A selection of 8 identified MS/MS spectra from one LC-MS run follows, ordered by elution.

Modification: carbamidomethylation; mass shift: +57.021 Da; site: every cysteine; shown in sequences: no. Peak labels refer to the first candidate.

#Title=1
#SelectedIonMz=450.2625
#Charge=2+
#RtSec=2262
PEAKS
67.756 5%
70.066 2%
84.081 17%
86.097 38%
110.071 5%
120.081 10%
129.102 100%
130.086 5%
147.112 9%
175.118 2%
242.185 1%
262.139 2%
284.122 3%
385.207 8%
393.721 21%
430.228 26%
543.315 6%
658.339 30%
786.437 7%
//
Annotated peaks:
- y1 +K, 147.112
- y2 +D, 262.139
- y4 +PA, 430.228
- y5 +L, 543.315
- y6 +D, 658.339
- y7 +K, 786.437
- y7++, 393.721
- b2 +IK, 242.185
- y1-H2O, 129.102
- y1-NH3, 130.086
- y7-NH3++, 385.207
- int(PAD), 284.122
- immonium P, 70.066
- immonium K-NH3, 84.081
- immonium L/I, 86.097
Putative peptide: IKDLPADK (very high)
Error: -2.1 ppm
Backbone bonds with an ion: 6 of 7
Order taken from the database: P5-A6

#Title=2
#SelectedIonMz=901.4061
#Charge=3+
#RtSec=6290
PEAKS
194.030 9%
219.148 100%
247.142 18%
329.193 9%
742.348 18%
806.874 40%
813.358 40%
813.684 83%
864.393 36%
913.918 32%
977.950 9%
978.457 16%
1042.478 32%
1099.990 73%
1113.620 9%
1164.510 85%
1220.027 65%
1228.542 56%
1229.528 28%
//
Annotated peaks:
- y3 +PGR, 329.193
- y13++, 742.348
- y14++ +E, 806.874
- y15++ +D, 864.393
- y16++ +V, 913.918
- y17++ +Q, 977.950
- y18++ +E, 1042.478
- y19++ +D, 1099.990
- y20++ +E, 1164.510
- y21++ +Q, 1228.542
- b2 +FV, 247.142
- y21-NH3++, 1220.027
- a2, 219.148
- y17++ iso1, 978.457
Putative peptide: FVQEDEQVDEGEQRDDFAHVPGR (high)
Error: -1.5 ppm
Backbone bonds with an ion: 10 of 22
Order taken from the database: F1-V2, G11-V20, P21-R23

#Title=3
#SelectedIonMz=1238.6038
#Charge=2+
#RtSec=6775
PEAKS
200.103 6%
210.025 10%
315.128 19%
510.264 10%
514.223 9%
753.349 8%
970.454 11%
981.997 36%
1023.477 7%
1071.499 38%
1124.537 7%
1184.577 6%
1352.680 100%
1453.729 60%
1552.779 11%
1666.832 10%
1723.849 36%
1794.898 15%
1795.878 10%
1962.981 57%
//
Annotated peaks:
- y9, 970.454
- y10 +T, 1071.499
- y11 +I, 1184.577
- y13 +PA, 1352.680
- y14 +T, 1453.729
- y15 +V, 1552.779
- y16 +N, 1666.832
- y17 +G, 1723.849
- y18 +A, 1794.898
- y20 +PA, 1962.981
- y20++, 981.997
- b2 +AQ, 200.103
- b5 +GEQ, 514.223
- b8 +PAA, 753.349
- b11 +GNV, 1023.477
- b12 +T, 1124.537
- int(QGE), 315.128
- int(PAAGNV), 510.264
Putative peptide: AQGEQPAAGNVTPAITGASSYTTQR (high)
Error: -2.4 ppm
Backbone bonds with an ion: 11 of 24
Order taken from the database: A1-Q2, G3-Q5, P6-A7, P13-A14, G17-R25

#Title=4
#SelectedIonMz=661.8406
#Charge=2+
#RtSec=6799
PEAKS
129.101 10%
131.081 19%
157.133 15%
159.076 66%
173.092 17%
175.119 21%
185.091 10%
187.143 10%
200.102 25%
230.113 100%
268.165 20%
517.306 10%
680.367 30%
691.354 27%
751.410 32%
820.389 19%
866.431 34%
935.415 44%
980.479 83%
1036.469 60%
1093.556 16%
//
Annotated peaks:
- y1 +R, 175.119
- y4 +QTL, 517.306
- y5 +Y, 680.367
- y6 +A, 751.410
- y7 +D, 866.431
- y8 +N, 980.479
- y9 +L, 1093.556
- b2 +SA, 159.076
- b3 +A, 230.113
- a2, 131.081
Putative peptide: SAALNDAYQTLR (very high)
Error: +3.0 ppm
Backbone bonds with an ion: 8 of 11
Order taken from the database: S1-A2, Q9-L11
Likely also present: ATLTDESTAWAR/2 at m/z 661.32, with b2 173.092, y6 691.354, y7 820.389, y8 935.415, y9 1036.469

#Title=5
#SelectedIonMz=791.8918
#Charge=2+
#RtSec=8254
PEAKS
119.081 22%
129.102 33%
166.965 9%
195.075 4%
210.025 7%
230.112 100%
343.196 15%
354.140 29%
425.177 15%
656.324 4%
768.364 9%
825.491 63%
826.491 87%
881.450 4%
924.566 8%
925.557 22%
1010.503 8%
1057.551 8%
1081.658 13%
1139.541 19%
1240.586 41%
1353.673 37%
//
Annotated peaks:
- y6, 768.364
- y7 +I, 881.450
- y8 +E, 1010.503
- y9 +E, 1139.541
- y10 +T, 1240.586
- y11 +L, 1353.673
- b2 +TQ, 230.112
- b3 +L, 343.196
- y1-H2O, 129.102
Putative peptide: TQLTEEIFDCAKK (very high)
Error: -1.1 ppm
Backbone bonds with an ion: 6 of 12
Order taken from the database: T1-Q2, F8-K13

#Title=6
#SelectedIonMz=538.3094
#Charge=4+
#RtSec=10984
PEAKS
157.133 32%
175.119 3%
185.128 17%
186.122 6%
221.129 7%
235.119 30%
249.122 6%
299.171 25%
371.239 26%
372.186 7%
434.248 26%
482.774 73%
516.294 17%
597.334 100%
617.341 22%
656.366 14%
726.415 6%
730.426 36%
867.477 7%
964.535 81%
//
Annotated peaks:
- y1 +R, 175.119
- y4 +PMI, 516.294
- y5 +T, 617.341
- y6 +L, 730.426
- y7 +H, 867.477
- y7++, 434.248
- y8 +P, 964.535
- y8++, 482.774
- y11++ +TFV, 656.366
- b2 +LA, 185.128
- b8, 726.415
- y10-NH3++, 597.334
- a2, 157.133
- int(GK), 186.122
- int(TF-CO), 221.129
- int(PH), 235.119
- int(TF), 249.122
- int(AGKD), 372.186
Putative peptide: LAAGKDIGLTFVPHLTPMIR (high)
Error: +0.2 ppm
Backbone bonds with an ion: 9 of 19
Order taken from the database: L1-A2, A3-G8, T10-V12, P17-I19

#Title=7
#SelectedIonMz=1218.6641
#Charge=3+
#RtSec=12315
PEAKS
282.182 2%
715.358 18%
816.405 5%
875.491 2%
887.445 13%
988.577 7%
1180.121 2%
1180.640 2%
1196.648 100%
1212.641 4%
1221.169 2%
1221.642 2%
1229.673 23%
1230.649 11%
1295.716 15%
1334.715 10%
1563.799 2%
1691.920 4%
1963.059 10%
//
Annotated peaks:
- y6, 715.358
- y7 +T, 816.405
- y8 +A, 887.445
- y11 +PLV, 1196.648
- y12 +V, 1295.716
- y18, 1963.059
- b8, 875.491
- b9 +I, 988.577
- b12 +NTM, 1334.715
- b14 +TQ, 1563.799
- b15 +K, 1691.920
- b21++, 1180.121
- b22++ +V, 1229.673
- b3-H2O, 282.182
- b22-NH3++, 1221.169
- parent-H2O+++, 1212.641
Putative peptide: LSVVSNKFINTMTQKPTVEQLVPLVATPDQDLK (high)
Error: -1.2 ppm
Backbone bonds with an ion: 10 of 32
Order taken from the database: L1-F8, N10-M12, T13-Q14, P16-L21, P23-V25, P28-K33

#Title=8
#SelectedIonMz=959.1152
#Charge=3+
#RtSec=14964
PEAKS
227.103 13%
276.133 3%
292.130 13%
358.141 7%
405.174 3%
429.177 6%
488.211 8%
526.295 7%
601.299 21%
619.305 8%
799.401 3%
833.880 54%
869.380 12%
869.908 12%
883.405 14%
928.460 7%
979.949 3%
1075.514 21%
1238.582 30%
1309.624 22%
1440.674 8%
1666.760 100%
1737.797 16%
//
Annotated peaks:
- y4, 526.295
- y6 +CL, 799.401
- y7 +E, 928.460
- y8 +F, 1075.514
- y9 +Y, 1238.582
- y10 +A, 1309.624
- y11 +M, 1440.674
- y13 +PE, 1666.760
- y13++, 833.880
- y14 +A, 1737.797
- b3 +AGF, 276.133
- b4 +E, 405.174
- b6 +TL, 619.305
- b5-H2O, 488.211
- b6-H2O, 601.299
- int(PE), 227.103
- int(AGY), 292.130
- int(PEM), 358.141
- int(APEM), 429.177
Putative peptide: AGFETLVEAGYAPEMAYFECLHELK (very high)
Error: -0.2 ppm
Backbone bonds with an ion: 12 of 24
Order taken from the database: A1-F3, T5-L6, V7-Y11, P13-E14, C20-L21, H22-K25

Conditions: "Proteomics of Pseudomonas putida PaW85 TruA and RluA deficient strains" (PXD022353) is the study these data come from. Source organism: Pseudomonas putida KT2440. Experimental condition: strain: PaW85 (KT2440 isogenic); material: whole cells; genotype: truA deletion; medium: M9 glucose + casamino acids; time: mid-log phase. Peptides were generated by digestion with trypsin. Data acquired on LTQ Orbitrap XL.